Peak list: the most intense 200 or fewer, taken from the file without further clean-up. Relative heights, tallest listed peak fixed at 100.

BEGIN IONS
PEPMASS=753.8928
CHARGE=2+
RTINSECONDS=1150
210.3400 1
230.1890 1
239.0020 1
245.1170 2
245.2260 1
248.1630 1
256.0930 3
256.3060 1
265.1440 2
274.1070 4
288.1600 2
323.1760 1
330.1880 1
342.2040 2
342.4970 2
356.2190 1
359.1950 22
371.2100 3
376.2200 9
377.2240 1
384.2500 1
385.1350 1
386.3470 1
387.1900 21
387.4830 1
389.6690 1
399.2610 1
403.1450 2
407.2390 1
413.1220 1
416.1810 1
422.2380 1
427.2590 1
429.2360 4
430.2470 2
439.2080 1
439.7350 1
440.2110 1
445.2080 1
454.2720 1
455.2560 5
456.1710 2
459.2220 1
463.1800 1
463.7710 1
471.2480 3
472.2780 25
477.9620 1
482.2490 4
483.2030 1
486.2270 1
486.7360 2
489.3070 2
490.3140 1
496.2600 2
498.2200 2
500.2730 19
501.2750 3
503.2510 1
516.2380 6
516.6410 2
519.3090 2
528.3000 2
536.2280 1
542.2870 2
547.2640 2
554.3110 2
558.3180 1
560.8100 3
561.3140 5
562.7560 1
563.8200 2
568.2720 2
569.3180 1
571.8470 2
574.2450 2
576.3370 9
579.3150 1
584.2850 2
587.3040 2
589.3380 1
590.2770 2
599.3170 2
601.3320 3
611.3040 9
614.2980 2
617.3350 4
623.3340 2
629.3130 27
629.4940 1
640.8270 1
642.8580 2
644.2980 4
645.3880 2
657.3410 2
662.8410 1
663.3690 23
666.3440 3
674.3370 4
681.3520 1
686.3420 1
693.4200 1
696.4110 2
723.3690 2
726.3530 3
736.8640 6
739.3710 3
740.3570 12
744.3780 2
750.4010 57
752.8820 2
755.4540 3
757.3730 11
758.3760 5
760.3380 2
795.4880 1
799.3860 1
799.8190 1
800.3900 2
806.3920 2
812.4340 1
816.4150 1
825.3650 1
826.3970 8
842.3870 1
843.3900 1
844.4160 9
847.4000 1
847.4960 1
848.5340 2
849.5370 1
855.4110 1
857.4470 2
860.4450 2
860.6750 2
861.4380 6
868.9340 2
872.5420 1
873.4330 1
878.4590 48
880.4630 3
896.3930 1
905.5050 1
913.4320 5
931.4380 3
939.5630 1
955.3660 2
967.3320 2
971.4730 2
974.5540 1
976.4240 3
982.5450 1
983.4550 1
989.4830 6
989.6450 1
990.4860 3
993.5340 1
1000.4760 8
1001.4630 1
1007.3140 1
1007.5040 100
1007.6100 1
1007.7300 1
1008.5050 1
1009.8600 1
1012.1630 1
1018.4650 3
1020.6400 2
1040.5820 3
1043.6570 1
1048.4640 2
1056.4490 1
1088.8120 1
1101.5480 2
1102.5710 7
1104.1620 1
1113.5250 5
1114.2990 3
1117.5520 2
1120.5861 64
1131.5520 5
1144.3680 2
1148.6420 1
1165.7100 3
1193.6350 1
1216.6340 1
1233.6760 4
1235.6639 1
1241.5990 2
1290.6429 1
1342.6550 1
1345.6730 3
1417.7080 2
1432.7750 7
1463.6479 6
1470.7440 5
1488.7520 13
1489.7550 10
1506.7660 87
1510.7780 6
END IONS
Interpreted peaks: y2 +TK at 248.16, y3 +Q at 376.22, y4 +I at 489.31, y5 +S at 576.34, y6 +S at 663.37, y7 +S at 750.40, y8 +Q at 878.46, y8++ at 439.74, y9 +E at 1007.50, y10 +L at 1120.59, y11 +I at 1233.68, y11++ at 617.34, b3 +ASD at 274.11, b4 +I at 387.19, b5 +L at 500.27, b6 +E at 629.31, b7 +Q at 757.37, b8 +S at 844.42, b9 +S at 931.44, b10 +S at 1018.47, b11 +I at 1131.55, y3-NH3 at 359.20, y4-NH3 at 472.28, y5-H2O at 558.32, y8-H2O at 860.45, y8-NH3 at 861.44, y9-H2O at 989.48, y10-H2O at 1102.57, y11-NH3 at 1216.63, y12-NH3++ at 666.34, y13-H2O at 1417.71, b3-H2O at 256.09, b6-H2O at 611.30, b7-H2O at 739.37, b7-NH3 at 740.36, b8-H2O at 826.40, b9-H2O at 913.43, b12-H2O at 1241.60, b13-H2O at 1342.66, a8 at 816.42, prec at 1506.77, internal-DIL at 342.20, internal-ILE at 356.22, internal-SDIL at 429.24, internal-DILE at 471.25, y3 isotope at 377.22, y4 isotope at 490.31, b5 isotope at 501.28, b7 isotope at 758.38, y9-H2O isotope at 990.49, y9 isotope at 1008.51
Shortlist:
1. ASDILEQSSSIQTK, 99%
PTMs: none | Monoisotopic mass: 1505.7573 Da | Error: +9.1 ppm | Backbone bonds with an ion: 10 of 13 | Observed mass: 1505.771 Da | Order not shown by the fragments: A1-D3, T13-K14

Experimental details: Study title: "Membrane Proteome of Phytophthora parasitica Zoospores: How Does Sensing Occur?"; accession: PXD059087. Taxon: Phytophthora nicotianae. Experimental condition: material: zoospore cell body membrane fraction; time: zoospore stage; medium: V8 liquid medium, then 2% water agar for 7 days, zoospores released in water; extract: membrane-enriched (Mem-PER), SDS-PAGE gel band in-gel tryptic digest. Proteins were subjected to digestion with trypsin. Spectra were acquired on timsTOF Pro.